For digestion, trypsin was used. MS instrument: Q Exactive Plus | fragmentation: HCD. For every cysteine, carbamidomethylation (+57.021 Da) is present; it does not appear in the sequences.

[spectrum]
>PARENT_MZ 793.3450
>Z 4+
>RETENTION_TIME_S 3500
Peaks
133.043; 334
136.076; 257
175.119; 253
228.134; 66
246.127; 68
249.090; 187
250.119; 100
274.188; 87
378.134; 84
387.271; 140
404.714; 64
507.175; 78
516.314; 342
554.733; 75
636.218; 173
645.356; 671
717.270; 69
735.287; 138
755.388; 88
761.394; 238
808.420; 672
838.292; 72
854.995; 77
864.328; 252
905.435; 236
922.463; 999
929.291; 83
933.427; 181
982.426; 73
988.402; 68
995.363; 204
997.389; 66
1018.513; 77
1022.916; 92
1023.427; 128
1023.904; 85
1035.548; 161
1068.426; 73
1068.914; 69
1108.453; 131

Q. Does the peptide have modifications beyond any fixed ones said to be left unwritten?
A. Yep: oxidation on M1 and deamidation on N17.

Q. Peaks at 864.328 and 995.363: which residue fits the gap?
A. The residue mass of methionine (M) is 131.040, which matches the gap of 131.035.

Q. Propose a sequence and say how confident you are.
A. M[Oxidation]TEEEVEMLVAGHEDSN[Deamidated]GCINYEELVR (85%)

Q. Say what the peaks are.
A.
- y1 +R, 175.119
- y2 +V, 274.188
- y3 +L, 387.271
- y4 +E, 516.314
- y5 +E, 645.356
- y6 +Y, 808.420
- y6++, 404.714
- y7 +N, 922.463
- y8 +I, 1035.548
- y17++, 982.426
- b2 +M[Oxidation]T, 249.090
- b3 +E, 378.134
- b4 +E, 507.175
- b5 +E, 636.218
- b6 +V, 735.287
- b7 +E, 864.328
- b8 +M, 995.363
- b9 +L, 1108.453
- b18++, 988.402
- y7-NH3, 905.435
- y8-NH3, 1018.513
- b6-H2O, 717.270
- internal IN, 228.134
- imm. C(cam), 133.043
- imm. Y, 136.076

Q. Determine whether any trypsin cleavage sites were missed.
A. There are none.